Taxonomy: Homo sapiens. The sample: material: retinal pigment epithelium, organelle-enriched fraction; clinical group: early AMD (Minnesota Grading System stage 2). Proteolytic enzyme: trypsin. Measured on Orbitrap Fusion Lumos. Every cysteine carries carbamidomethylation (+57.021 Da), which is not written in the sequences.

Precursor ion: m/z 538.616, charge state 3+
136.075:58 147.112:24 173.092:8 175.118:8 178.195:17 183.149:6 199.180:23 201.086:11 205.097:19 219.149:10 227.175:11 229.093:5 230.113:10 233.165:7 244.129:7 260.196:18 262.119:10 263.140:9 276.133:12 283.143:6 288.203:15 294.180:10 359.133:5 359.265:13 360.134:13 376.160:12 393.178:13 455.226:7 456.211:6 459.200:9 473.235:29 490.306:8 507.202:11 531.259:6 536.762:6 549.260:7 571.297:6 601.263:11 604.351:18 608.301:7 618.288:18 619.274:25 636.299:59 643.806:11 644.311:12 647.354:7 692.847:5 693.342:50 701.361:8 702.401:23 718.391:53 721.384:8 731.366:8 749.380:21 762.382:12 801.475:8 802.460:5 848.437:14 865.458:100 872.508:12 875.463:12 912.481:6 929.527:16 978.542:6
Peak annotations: 136.075 Y immonium; 147.112 y1; 173.092 b3++; 229.093 NN internal; 230.113 TQ internal; 244.129 b2; 260.196 y2; 262.119 FN internal; 359.265 y3; 360.134 NNM internal; 376.160 FNN internal; 393.178 TQY internal; 455.226 b4-H2O; 456.211 b4-NH3; 459.200 NNMV internal; 473.235 b4; 490.306 y4; 507.202 FNNM internal; 604.351 y5; 608.301 a5; 618.288 b5-H2O; 619.274 b5-NH3; 636.299 b5; 701.361 y6-NH3; 718.391 y6; 721.384 a6; 731.366 b6-H2O; 749.380 b6; 848.437 y7-NH3; 865.458 y7; 978.542 y8
Hits:
#1 DKTQYIFNNMVLK | 0.99
Formula: C73H116N18O21S | Explained intensity: 61% | Cleavages seen: 11 of 12 | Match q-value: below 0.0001 | Protein match: Alpha-mannosidase 2 (MAN2A1, Q16706) | Location: 190-202 | Taxon: Homo sapiens | Measured neutral mass: 1612.826 Da | Stretches of unproven order: D1-K2